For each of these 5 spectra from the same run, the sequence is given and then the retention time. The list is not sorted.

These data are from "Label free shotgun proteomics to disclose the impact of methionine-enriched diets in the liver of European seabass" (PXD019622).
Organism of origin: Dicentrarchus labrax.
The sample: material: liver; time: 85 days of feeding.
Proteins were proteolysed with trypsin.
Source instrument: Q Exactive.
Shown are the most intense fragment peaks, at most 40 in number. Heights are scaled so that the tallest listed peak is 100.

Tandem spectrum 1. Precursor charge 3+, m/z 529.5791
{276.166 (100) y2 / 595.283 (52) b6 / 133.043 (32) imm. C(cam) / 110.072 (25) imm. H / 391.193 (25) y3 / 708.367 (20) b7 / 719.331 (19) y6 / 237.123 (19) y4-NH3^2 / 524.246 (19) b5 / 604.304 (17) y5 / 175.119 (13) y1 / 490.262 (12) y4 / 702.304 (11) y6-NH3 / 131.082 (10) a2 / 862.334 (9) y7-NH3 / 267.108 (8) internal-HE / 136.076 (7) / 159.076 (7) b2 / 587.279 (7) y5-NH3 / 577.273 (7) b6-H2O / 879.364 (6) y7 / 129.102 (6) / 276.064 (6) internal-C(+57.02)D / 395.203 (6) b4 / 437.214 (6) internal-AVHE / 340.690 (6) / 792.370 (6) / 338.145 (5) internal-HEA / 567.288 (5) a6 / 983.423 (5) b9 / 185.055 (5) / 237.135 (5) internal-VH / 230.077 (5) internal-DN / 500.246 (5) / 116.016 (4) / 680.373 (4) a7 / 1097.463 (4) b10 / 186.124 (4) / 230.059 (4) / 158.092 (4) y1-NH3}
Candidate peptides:
* SAVHEALC(+57.02)DNVDTR (0.99)
Retention time: 28.6 min

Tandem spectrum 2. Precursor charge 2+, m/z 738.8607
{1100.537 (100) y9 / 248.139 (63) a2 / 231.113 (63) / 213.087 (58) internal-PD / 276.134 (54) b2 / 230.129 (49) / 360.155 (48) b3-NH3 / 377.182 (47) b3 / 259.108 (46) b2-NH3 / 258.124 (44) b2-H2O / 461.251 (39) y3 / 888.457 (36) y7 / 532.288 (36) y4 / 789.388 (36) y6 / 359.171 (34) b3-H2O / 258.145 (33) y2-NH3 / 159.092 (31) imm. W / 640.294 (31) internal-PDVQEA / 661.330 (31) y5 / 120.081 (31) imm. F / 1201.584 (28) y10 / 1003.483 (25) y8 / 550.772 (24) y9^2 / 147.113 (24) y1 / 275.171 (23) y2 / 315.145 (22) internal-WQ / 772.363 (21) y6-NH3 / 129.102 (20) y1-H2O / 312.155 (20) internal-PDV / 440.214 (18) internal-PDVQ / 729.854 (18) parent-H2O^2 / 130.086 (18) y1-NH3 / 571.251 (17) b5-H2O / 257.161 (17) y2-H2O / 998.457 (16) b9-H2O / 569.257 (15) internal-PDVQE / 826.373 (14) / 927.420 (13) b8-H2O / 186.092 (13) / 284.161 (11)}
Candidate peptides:
* QFTPDVQEAWQK (0.99)
Retention time: 75.8 min

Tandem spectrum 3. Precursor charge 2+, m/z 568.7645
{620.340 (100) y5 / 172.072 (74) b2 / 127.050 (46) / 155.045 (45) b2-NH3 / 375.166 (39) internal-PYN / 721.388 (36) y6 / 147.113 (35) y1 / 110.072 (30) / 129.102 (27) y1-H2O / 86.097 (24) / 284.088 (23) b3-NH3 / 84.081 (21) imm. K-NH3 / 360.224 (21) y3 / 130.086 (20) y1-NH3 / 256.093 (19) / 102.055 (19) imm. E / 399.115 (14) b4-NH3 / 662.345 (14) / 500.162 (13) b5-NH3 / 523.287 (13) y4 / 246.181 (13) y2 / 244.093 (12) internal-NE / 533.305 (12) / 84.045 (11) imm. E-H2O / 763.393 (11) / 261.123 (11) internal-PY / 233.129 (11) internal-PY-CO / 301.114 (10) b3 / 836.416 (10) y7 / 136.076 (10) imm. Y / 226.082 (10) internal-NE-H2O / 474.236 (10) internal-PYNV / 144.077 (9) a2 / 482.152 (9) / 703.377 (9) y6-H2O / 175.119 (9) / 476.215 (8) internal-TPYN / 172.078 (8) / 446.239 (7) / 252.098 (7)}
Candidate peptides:
* GNEDTPYNVK (0.99)
Retention time: 26.3 min

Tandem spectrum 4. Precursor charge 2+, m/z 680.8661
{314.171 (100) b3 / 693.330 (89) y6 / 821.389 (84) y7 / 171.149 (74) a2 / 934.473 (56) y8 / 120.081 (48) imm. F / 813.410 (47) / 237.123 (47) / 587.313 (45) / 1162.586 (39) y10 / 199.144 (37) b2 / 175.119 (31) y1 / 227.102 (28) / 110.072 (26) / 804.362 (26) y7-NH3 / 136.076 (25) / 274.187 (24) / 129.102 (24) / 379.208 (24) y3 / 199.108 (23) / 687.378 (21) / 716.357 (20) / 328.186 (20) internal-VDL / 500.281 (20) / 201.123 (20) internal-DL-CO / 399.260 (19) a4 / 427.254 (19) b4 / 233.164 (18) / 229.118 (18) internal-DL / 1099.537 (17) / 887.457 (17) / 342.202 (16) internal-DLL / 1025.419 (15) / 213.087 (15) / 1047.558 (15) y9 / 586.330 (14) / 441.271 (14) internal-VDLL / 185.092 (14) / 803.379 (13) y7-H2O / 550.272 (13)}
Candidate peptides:
* VVDLLQGQEGFR (0.99)
Retention time: 87.4 min

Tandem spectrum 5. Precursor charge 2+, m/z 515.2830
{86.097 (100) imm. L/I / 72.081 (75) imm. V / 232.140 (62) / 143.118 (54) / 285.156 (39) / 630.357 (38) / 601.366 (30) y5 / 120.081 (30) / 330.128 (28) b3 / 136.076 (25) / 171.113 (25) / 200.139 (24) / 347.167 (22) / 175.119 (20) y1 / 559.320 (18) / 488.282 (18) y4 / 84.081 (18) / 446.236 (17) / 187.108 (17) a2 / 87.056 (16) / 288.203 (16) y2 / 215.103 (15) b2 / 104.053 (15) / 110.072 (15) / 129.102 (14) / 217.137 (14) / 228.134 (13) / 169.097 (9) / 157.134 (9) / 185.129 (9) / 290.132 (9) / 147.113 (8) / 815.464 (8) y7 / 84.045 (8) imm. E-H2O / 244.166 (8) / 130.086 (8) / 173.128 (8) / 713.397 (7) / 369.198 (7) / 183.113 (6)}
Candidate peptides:
* VDDVIAELR (0.99)
Retention time: 76.1 min